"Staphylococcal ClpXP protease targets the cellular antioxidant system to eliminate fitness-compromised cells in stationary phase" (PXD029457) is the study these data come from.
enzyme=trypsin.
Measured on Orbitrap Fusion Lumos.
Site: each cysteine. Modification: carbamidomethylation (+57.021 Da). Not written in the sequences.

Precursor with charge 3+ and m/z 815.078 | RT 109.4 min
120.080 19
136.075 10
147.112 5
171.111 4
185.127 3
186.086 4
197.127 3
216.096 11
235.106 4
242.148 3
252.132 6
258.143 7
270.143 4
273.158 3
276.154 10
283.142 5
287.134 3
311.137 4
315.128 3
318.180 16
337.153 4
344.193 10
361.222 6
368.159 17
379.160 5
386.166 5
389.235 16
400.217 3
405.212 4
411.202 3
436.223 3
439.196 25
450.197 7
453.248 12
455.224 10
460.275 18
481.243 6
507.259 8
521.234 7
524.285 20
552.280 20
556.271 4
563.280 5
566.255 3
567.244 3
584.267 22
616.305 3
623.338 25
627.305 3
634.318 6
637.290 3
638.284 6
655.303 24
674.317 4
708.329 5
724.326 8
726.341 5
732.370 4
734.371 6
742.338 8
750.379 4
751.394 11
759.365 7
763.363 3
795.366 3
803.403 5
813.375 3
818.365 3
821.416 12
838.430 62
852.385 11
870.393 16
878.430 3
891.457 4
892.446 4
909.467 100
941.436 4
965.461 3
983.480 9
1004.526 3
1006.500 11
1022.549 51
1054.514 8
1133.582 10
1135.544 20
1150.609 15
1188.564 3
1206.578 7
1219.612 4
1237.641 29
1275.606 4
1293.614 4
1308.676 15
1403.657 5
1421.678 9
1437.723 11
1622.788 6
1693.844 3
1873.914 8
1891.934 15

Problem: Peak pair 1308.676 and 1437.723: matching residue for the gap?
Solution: The two peaks differ by 129.047; this matches glutamate (E), residue mass 129.043.

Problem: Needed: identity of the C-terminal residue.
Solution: K (lysine).

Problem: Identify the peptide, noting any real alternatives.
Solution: LGFYAPTAGQEASQLASQYALEK
Assignment confidence: 99%

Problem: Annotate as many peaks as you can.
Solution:
immonium F 120.080
immonium Y 136.075
y1 147.112
b2 171.111
int. LA 185.127
int. GQ 186.086
int. SQ 216.096
int. YA 235.106
int. QL 242.148
int. APT-18 252.132
y2-18 258.143
int. APT 270.143
y2 276.154
int. FY-28 283.142
int. ASQ 287.134
int. FY 311.137
int. GQE 315.128
b3 318.180
int. GFY 368.159
int. SQY 379.160
int. AGQE 386.166
y3 389.235
int. ASQL 400.217
y7-17^2 411.202
int. GFYA 439.196
int. ASQY 450.197
a4 453.248
int. PTAGQ 455.224
y4 460.275
b4 481.243
a5 524.285
b5 552.280
int. PTAGQE 584.267
y5 623.338
b7-18 732.370
y6-17 734.371
b7 750.379
y6 751.394
b8-18 803.403
b8 821.416
y7 838.430
b9 878.430
y8-18 891.457
y8-17 892.446
y8 909.467
y9-18 1004.526
b10 1006.500
y9 1022.549
y20-18^2 1054.514
y10-17 1133.582
b11 1135.544
y10 1150.609
b12-18 1188.564
b12 1206.578
y11-18 1219.612
y11 1237.641
b13-18 1275.606
b13 1293.614
y12 1308.676
b14-18 1403.657
b14 1421.678
y13 1437.723
y15 1622.788
y16 1693.844
y18-18 1873.914
y18 1891.934

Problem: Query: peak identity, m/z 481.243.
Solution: mz=481.243; ion=b4; description=the first 4 residues (LGFY), charge 1+

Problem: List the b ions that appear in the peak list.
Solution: b2, b3, b4, b5, b7, b8, b9, b10, b11, b12, b13 and b14.

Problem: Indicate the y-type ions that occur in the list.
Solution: y1, y2, y3, y4, y5, y6, y7, y8, y9, y10, y11, y12, y13, y15, y16 and y18.

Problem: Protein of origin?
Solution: Pyruvate dehydrogenase E1 component subunit alpha (pdhA, P60089), residues 74 to 96.